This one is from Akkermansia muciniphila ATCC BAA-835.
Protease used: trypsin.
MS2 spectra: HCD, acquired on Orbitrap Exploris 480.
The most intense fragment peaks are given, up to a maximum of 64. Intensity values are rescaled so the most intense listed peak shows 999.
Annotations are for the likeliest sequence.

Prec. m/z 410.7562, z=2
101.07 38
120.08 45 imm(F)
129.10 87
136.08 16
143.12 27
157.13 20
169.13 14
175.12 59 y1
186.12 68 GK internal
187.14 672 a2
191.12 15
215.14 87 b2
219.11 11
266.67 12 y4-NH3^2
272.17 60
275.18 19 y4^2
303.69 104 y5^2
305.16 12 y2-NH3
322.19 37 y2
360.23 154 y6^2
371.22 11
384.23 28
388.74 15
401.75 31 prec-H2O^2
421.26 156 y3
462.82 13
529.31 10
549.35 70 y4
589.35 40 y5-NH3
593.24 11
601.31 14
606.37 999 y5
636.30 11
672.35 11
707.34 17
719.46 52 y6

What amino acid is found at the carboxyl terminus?
That is arginine (R).

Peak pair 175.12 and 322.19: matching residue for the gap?
The residue mass of phenylalanine (F) is 147.07, which matches the gap of 147.07.

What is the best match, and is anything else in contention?
TLGKVFR
Assignment confidence: 0.99

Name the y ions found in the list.
y1, y2, y3, y4, y5 and y6.